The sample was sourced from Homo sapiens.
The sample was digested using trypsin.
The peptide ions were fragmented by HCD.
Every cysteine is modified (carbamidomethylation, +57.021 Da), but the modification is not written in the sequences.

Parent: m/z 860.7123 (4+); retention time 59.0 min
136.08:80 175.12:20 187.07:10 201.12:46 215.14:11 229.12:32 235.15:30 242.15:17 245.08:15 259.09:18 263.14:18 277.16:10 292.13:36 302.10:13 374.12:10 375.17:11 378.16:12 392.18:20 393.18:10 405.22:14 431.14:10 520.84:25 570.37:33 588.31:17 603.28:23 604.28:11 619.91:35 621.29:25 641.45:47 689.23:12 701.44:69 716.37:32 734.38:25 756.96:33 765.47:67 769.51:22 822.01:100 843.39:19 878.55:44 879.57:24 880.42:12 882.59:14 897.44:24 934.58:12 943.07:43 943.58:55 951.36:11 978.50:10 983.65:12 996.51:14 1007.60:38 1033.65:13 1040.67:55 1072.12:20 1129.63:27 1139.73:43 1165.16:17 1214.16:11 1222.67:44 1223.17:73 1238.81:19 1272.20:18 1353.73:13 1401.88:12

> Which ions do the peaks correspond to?
* 175.12 = y1
* 641.45 = y5
* 769.51 = y6
* 882.59 = y7
* 983.65 = y8
* 1040.67 = y9
* 520.84 = y9++
* 1139.73 = y10
* 570.37 = y10++
* 1238.81 = y11
* 619.91 = y11++
* 1401.88 = y12
* 701.44 = y12++
* 765.47 = y13++
* 822.01 = y14++
* 878.55 = y15++
* 943.07 = y16++
* 1007.60 = y17++
* 1072.12 = y18++
* 1129.63 = y19++
* 1165.16 = y20++
* 1222.67 = y21++
* 1272.20 = y22++
* 1353.73 = y23++
* 229.12 = b2
* 392.18 = b3
* 621.29 = b5
* 734.38 = b6
* 897.44 = b7
* 996.51 = b8
* 756.96 = y13-NH3++
* 1214.16 = y21-NH3++
* 603.28 = b5-H2O
* 716.37 = b6-H2O
* 880.42 = b7-NH3
* 978.50 = b8-H2O
* 201.12 = a2
* 187.07 = internal-DA
* 215.14 = internal-TL
* 235.15 = internal-YV-CO
* 242.15 = internal-IQ
* 245.08 = internal-DE
* 259.09 = internal-EE
* 263.14 = internal-YV
* 277.16 = internal-LY
* 292.13 = internal-YQ
* 302.10 = internal-DAD
* 374.12 = internal-DEE
* 375.17 = internal-YQT-H2O
* 393.18 = internal-YQT
* 405.22 = internal-LYQ
* 431.14 = internal-DADE
* 136.08 = imm(Y)
* 943.58 = y16++ iso1
* 1223.17 = y21++ iso1

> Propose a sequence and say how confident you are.
DLYQTLYVDADEEEIIQYVVGTLQPKLKR
Reliability: confident, 99%

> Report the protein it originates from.
Activity-regulated cytoskeleton-associated protein (ARC, Q7LC44), residues 307 to 335.

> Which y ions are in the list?
y1, y5, y6, y7, y8, y9, y10, y11, y12, y13, y14, y15, y16, y17, y18, y19, y20, y21, y22 and y23.

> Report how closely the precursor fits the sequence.
Theoretical m/z 860.7053; mass error +8.1 ppm.